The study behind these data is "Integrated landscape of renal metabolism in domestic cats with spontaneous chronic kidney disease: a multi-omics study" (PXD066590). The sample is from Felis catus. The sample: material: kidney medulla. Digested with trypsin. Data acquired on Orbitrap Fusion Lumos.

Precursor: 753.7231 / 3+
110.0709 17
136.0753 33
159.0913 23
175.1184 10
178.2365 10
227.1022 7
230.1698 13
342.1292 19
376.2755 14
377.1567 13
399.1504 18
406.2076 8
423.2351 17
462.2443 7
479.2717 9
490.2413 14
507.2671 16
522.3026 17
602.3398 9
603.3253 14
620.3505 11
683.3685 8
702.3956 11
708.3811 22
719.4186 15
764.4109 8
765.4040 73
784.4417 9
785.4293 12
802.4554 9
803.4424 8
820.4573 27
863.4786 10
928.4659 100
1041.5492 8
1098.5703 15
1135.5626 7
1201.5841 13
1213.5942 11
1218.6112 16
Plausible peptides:
1. QGAHIIVTPEDGIYGWVFTR: almost certain
Elemental formula: C105H155N27O29; Precursor mass error: -0.4 ppm; Bonds covered: 12 of 19; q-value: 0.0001; Organism: Felis catus; Observed mass: 2258.147 Da
Peaks accounted for:
  175.1184 y1
  423.2351 y3
  522.3026 y4
  708.3811 y5
  765.4040 y6
  928.4659 y7
  1041.5492 y8
  1098.5703 y9
  1213.5942 y10
  507.2671 b5
  620.3505 b6
  719.4186 b7
  1218.6112 b12
  406.2076 y3-NH3
  377.1567 b4-NH3
  490.2413 b5-NH3
  602.3398 b6-H2O
  603.3253 b6-NH3
  702.3956 b7-NH3
  802.4554 b8-H2O
  803.4424 b8-NH3
  1201.5841 b12-NH3
  479.2717 a5
  227.1022 PE internal
  342.1292 PED internal
  399.1504 PEDG internal
  110.0709 imm(H)
  136.0753 imm(Y)
  159.0913 imm(W)